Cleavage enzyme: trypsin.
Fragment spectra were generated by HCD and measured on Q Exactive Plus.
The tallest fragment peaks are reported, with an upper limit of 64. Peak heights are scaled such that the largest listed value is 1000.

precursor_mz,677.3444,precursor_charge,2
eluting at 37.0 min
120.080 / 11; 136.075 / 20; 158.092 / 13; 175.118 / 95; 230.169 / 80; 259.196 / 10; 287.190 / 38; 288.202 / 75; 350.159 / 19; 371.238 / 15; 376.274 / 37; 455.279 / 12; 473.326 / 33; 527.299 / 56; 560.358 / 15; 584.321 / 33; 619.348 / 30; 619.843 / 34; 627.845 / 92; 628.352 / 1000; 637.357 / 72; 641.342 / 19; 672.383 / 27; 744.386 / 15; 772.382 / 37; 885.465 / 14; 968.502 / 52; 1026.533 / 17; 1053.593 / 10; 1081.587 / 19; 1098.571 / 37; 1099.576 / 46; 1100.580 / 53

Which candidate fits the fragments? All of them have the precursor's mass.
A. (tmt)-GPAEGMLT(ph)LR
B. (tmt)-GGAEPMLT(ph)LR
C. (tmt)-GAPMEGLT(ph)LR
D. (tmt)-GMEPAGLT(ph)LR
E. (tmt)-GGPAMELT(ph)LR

Select A ((tmt)-GPAEGMLT(ph)LR).

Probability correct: 99%
Peak assignments: 175.118 y1 | 288.202 y2 | 287.190 b1 | 455.279 b3 | 584.321 b4 | 641.342 b5 | 772.382 b6 | 885.465 b7 | 158.092 y1-NH3 | 371.238 y3-H3PO4 | 672.383 y6-H3PO4 | 968.502 b8-H3PO4 | 1081.587 b9-H3PO4 | 259.196 a1 | 744.386 a6 | 628.352 precursor-H3PO4 2+ | 230.169 intact tag